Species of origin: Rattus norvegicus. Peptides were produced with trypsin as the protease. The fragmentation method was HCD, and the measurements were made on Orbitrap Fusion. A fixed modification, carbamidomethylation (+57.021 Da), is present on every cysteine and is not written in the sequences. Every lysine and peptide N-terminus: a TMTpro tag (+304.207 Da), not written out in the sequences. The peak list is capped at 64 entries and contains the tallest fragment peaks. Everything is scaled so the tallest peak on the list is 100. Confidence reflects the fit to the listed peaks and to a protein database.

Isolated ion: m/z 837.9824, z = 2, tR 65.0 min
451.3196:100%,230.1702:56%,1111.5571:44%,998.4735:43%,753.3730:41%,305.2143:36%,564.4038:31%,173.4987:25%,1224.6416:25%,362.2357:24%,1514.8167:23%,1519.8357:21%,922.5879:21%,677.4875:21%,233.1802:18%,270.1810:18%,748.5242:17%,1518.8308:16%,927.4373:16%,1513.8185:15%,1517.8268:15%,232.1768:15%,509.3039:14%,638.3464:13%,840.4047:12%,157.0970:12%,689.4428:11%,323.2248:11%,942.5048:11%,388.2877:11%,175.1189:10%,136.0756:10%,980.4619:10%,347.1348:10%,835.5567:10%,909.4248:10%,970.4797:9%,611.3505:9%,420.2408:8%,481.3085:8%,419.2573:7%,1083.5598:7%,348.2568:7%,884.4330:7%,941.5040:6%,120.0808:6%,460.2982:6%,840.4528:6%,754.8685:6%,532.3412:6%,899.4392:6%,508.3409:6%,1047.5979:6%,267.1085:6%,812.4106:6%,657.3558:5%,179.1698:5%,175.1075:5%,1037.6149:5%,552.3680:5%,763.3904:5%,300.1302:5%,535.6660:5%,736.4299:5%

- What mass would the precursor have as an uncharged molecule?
  Neutral mass: 1673.950 Da; formula: (m/z − 1.00728) × 2.

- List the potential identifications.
  GFEDSSALLK
How sure: firm

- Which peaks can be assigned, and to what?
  {"451.3196": "y1", "1111.5571": "b8", "998.4735": "b7", "753.3730": "b4", "305.2143": "whole tag", "564.4038": "y2", "1224.6416": "b9", "362.2357": "b1", "922.5879": "y6", "677.4875": "y3", "748.5242": "y4", "927.4373": "b6", "509.3039": "b2", "638.3464": "b3", "840.4047": "b5", "980.4619": "b7-H2O", "835.5567": "y5", "909.4248": "b6-H2O", "970.4797": "a7", "481.3085": "a2", "1083.5598": "a8", "120.0808": "F immonium", "899.4392": "a6", "812.4106": "a5", "1037.6149": "y7"}

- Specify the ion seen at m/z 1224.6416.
  The peak at m/z 1224.6416 is b9: the first 9 residues (GFEDSSALL), charge 1+.

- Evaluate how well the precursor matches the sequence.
  The error is +1.0 ppm, given a calculated m/z of 837.9815.

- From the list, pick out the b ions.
  b1, b2, b3, b4, b5, b6, b7, b8 and b9.